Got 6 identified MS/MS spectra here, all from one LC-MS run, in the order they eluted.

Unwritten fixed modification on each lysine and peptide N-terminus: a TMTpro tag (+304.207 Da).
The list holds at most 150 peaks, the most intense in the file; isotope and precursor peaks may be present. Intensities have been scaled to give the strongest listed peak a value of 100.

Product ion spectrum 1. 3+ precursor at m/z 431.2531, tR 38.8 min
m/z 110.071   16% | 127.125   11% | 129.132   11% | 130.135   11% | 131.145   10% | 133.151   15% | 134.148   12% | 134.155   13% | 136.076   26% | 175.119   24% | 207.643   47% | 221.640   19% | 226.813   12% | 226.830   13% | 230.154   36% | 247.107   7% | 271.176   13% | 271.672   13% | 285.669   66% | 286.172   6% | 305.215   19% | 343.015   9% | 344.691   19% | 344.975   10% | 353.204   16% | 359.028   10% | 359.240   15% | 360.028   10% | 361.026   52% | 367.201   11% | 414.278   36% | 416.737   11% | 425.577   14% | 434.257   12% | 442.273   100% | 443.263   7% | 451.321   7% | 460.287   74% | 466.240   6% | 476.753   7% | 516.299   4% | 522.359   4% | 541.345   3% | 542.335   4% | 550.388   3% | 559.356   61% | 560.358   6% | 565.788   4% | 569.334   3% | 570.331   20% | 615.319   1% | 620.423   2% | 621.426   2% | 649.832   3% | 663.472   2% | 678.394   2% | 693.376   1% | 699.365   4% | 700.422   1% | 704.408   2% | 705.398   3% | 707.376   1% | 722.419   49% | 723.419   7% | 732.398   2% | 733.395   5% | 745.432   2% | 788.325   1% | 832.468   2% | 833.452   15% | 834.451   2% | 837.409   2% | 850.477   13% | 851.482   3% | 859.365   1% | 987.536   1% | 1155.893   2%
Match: HQYVTAIR
Certainty: 99%
Other possibilities: -
Modified residues: only the fixed ones
Elemental formula: C52[13C]7H95N15[15N]2O15
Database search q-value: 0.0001
Protein: Putative soluble lytic transglycosylase (mltE, Q6MNV6)
Species: Bdellovibrio bacteriovorus
Residues whose order the peaks leave open: A6-I7
Peak labels: 442.27 b1, 460.29 y4, 285.67 b2++, 559.36 y5, 722.42 y6, 414.28 a1, 136.08 imm Y, 175.12 y1, 570.33 b2, 305.22 cleaved tag, 221.64 b1++, 353.20 y6-NH3++, 110.07 imm H, 833.45 y7-NH3, 133.15 reporter, 359.24 y3, 425.58 precursor-NH3+++, 271.67 y5-NH3++, 850.48 y7, 134.16 reporter, 271.18 y2-NH3, 134.15 reporter, 129.13 reporter, 127.13 reporter, 367.20 b3++, 416.74 b4++, 130.14 reporter, 131.15 reporter, 723.42 y6 13C, 443.26 y4-NH3, 560.36 y5 13C, 286.17 b2++ 13C, 733.40 b3, 542.34 a2, 851.48 y7 13C, 705.40 a3, 541.35 y5-H2O, 834.45 y7-NH3 13C, 704.41 y6-H2O, 832.47 b4

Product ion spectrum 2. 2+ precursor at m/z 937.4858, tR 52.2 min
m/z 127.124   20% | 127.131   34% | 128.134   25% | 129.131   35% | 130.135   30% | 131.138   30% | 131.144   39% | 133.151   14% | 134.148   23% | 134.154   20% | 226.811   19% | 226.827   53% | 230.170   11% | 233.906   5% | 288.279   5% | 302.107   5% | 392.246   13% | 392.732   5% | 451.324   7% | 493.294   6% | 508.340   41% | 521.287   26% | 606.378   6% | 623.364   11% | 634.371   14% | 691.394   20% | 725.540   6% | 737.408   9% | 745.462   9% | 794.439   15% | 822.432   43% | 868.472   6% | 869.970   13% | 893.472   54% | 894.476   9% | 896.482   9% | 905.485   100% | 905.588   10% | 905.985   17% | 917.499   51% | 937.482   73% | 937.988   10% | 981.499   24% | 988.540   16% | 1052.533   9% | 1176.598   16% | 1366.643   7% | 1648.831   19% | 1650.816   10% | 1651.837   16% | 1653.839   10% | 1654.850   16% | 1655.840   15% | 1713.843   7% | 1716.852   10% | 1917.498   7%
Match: SELGMAPM[Oxidation]NDGK
Certainty: 99%
Other possibilities: -
Modified residues: oxidation on M8
Elemental formula: C66[13C]14H134N16[15N]4O26S2
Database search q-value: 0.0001
Protein: Ribosome-recycling factor (frr, P61302)
Species: Bdellovibrio bacteriovorus
Residues whose order the peaks leave open: P7-M8
Peak labels: 905.49 precursor-CH4SO++, 937.48 precursor++, 893.47 b6, 917.50 y6-CH4SO, 822.43 b5, 508.34 y2, 131.14 reporter, 129.13 reporter, 127.13 reporter, 131.14 reporter, 130.14 reporter, 521.29 b2, 128.13 reporter, 981.50 y6, 134.15 reporter, 691.39 b4, 134.15 reporter, 127.12 reporter, 905.99 precursor-CH4SO++ 13C, 988.54 y7-CH4SO, 1176.60 y9-CH4SO, 794.44 a5, 133.15 reporter, 634.37 b3, 392.25 b1, 623.36 y3, 937.99 precursor++ 13C, 737.41 y4, 894.48 b6 13C, 1052.53 y7, 451.32 y1, 606.38 a3, 493.29 a2

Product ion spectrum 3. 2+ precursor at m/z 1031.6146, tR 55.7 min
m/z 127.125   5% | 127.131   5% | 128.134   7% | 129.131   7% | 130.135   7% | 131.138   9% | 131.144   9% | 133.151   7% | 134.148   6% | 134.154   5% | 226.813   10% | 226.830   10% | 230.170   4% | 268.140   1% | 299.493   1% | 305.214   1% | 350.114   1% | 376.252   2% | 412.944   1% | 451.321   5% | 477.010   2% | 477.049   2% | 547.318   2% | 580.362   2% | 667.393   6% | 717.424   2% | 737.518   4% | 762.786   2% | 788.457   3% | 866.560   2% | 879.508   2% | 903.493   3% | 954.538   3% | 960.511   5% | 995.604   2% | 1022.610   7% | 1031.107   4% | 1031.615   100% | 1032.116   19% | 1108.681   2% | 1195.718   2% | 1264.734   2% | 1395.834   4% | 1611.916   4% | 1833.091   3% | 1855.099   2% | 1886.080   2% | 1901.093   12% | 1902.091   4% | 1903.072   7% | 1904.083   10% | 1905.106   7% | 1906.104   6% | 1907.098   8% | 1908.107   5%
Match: KEELSSISEK
Certainty: 99%
Other possibilities: -
Modified residues: only the fixed ones
Elemental formula: C72[13C]21H159N15[15N]6O29
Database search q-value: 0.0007
Protein: Glycine--tRNA ligase (glyQS, Q6MNT9)
Species: Bdellovibrio bacteriovorus
Residues whose order the peaks leave open: S6-I7
Peak labels: 1031.62 precursor++, 1032.12 precursor++ 13C, 131.14 reporter, 131.14 reporter, 130.14 reporter, 129.13 reporter, 1022.61 precursor-H2O++, 128.13 reporter, 133.15 reporter, 667.39 y3, 134.15 reporter, 127.13 reporter, 134.15 reporter, 127.13 reporter, 451.32 y1, 1395.83 b7, 737.52 b1, 1611.92 b9, 954.54 y6, 1108.68 b4, 1195.72 b5, 995.60 b3, 580.36 y2, 866.56 b2, 1264.73 b6-H2O, 305.21 cleaved tag

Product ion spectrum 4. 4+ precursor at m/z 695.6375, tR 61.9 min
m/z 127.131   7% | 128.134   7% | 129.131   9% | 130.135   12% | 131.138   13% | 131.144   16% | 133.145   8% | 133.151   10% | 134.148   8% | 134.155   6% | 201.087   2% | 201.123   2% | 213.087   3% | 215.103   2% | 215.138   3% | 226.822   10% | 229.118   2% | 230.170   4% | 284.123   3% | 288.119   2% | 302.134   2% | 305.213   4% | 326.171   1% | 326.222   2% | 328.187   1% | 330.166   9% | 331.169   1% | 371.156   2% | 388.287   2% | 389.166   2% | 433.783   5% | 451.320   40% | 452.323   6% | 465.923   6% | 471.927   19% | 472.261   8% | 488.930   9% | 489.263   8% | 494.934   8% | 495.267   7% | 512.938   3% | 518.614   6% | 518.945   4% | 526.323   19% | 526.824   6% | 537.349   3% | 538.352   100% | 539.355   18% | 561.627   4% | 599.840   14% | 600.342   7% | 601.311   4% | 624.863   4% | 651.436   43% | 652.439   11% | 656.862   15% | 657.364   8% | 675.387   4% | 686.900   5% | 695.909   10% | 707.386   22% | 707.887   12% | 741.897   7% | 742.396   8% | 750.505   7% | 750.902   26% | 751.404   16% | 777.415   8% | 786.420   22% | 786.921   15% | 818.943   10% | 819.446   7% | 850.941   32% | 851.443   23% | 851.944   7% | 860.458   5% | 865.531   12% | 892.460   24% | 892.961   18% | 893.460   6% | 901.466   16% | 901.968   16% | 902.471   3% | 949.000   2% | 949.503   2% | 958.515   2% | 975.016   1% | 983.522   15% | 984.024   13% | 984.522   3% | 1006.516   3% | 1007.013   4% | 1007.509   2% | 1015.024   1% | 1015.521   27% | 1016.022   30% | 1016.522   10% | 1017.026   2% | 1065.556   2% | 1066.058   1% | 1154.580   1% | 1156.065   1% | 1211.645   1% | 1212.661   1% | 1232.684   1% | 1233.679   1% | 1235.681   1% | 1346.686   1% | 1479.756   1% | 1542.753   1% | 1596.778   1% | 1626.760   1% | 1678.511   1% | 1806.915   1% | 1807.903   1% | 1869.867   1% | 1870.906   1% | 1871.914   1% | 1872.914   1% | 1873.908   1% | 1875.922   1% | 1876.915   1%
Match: EKGQM[Oxidation]NTSAETIDVLSK
Certainty: 99%
Other possibilities: -
Modified residues: oxidation on M5
Elemental formula: C100[13C]21H206N24[15N]6O40S
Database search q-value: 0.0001
Protein: Transcription factor CBF/NF-Y/archaeal histone domain-containing protein (Bd0055, Q6MRM1)
Species: Bdellovibrio bacteriovorus
Residues whose order the peaks leave open: E1-K2, G3-Q4
Peak labels: 538.35 y2, 651.44 y3, 451.32 y1, 850.94 b10++, 1016.02 b13++ 13C, 1015.52 b13++, 750.90 b8++, 892.46 b11-H2O++, 851.44 b10++ 13C, 707.39 b7++, 786.42 b9++, 526.32 b4++, 892.96 b11-H2O++ 13C, 539.36 y2 13C, 901.47 b11++, 901.97 b11++ 13C, 131.14 reporter, 751.40 b8++ 13C, 656.86 b6++, 786.92 b9++ 13C, 599.84 b5++, 131.14 reporter, 707.89 b7++ 13C, 865.53 y5, 130.14 reporter, 652.44 y3 13C, 133.15 reporter, 1016.52 b13++ 13C2, 129.13 reporter, 330.17 internal TID, 657.36 b6++ 13C, 742.40 b8-NH3++, 134.15 reporter, 777.42 b9-H2O++, 133.15 reporter, 741.90 b8-H2O++, 128.13 reporter, 750.51 y4, 127.13 reporter, 600.34 b5++ 13C, 851.94 b10++ 13C2, 134.16 reporter, 526.82 b4++ 13C, 893.46 b11-H2O++ 13C2, 452.32 y1 13C, 433.78 b2++, 305.21 cleaved tag, 1007.01 b13-H2O++ 13C, 284.12 internal AET-H2O, 902.47 b11++ 13C2, 1006.52 b13-H2O++, 215.14 internal TI, 229.12 internal ID, 949.00 b12-H2O++, 1017.03 b13++ 13C3, 302.13 internal AET, 201.09 internal AE, 201.12 internal LS, 949.50 b12-H2O++ 13C, 215.10 internal DV, 326.22 y3++, 1007.51 b13-H2O++ 13C2, 389.17 internal TSAE, 288.12 internal SAE, 328.19 internal IDV, 331.17 internal TID 13C

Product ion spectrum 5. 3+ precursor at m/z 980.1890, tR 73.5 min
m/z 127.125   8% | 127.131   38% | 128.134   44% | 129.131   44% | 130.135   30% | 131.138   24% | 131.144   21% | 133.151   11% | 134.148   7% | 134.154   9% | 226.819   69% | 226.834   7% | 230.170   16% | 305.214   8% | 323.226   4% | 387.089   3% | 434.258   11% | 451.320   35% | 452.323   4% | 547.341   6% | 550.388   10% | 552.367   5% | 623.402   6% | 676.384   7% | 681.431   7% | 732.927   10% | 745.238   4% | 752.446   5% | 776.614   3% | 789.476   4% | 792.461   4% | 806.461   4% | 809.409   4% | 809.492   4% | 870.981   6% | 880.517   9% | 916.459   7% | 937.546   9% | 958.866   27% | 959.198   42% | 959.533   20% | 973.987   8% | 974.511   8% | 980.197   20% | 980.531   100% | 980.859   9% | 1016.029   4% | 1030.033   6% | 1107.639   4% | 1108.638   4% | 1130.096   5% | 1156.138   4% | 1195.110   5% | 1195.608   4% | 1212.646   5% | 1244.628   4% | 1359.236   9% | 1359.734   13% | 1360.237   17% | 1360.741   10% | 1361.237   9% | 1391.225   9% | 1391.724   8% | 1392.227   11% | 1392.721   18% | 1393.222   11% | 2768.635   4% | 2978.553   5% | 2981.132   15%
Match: LYYDRGEFTPAVDNLQEATK
Certainty: 90%
Other possibilities: -
Modified residues: only the fixed ones
Elemental formula: C120[13C]14H206N28[15N]4O41
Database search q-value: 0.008
Protein: OmpR/PhoB-type domain-containing protein (Bd3743, Q6MH20)
Species: Bdellovibrio bacteriovorus
Residues whose order the peaks leave open: L1-A11, V12-D13, N14-L15
Peak labels: 129.13 reporter, 128.13 reporter, 127.13 reporter, 451.32 y1, 130.14 reporter, 131.14 reporter, 131.14 reporter, 133.15 reporter, 134.15 reporter, 880.52 y5, 127.13 reporter, 974.51 precursor-NH3+++, 305.21 cleaved tag, 916.46 b13++, 134.15 reporter, 623.40 y3, 1030.03 b15++, 752.45 y4, 552.37 y2, 1107.64 y7, 809.41 b11++, 1244.63 b19++, 452.32 y1 13C, 1108.64 y7 13C

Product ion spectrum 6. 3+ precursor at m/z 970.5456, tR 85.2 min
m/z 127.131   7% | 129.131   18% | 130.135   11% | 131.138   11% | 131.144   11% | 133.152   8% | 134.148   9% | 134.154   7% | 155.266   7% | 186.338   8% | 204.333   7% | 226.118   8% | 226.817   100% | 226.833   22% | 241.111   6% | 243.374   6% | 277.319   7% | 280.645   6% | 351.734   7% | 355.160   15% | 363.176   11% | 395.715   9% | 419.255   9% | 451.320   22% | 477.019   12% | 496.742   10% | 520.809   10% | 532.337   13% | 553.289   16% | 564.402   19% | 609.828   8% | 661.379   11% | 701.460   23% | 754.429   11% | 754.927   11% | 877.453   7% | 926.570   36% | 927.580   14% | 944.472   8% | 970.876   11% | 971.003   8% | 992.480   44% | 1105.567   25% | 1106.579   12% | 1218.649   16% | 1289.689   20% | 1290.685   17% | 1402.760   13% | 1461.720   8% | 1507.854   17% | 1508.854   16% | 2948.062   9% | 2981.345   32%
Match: NIEESDLLALPQELNPQHIK
Certainty: 99%
Other possibilities: -
Modified residues: only the fixed ones
Elemental formula: C117[13C]14H215N29[15N]4O40
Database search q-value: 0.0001
Protein: ABC-type multidrug transporter with fused ATPase and permease domains (Bd2583, Q6MK31)
Species: Bdellovibrio bacteriovorus
Residues whose order the peaks leave open: E4-S5, P11-L14, P16-Q17
Peak labels: 992.48 b6, 926.57 y5, 1105.57 b7, 701.46 y3, 451.32 y1, 1289.69 b9, 564.40 y2, 129.13 reporter, 1290.69 b9 13C, 1507.85 y10, 1218.65 b8, 1508.85 y10 13C, 355.16 internal PQE, 927.58 y5 13C, 532.34 b2, 1402.76 b10, 1106.58 b7 13C, 754.93 y10++ 13C, 130.14 reporter, 131.14 reporter, 754.43 y10++, 661.38 b3, 131.14 reporter, 363.18 internal PQH, 520.81 y6++, 134.15 reporter, 419.26 b1, 133.15 reporter, 226.12 internal PQ, 134.15 reporter, 127.13 reporter, 877.45 b5

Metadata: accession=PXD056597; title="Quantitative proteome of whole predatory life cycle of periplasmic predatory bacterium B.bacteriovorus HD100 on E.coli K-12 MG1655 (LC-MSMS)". Sampled organism(s): Bdellovibrio bacteriovorus HD100. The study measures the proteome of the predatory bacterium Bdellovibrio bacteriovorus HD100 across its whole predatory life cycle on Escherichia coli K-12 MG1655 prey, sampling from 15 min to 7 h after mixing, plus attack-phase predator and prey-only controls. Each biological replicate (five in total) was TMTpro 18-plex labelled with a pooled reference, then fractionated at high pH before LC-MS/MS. Experimental condition: strain: HD100 and K-12 MG1655; material: cell pellet; genotype: wild type; medium: Ca/HEPES buffer. Proteins were cut into peptides with trypsin. For these measurements the instrument was Orbitrap Fusion Lumos.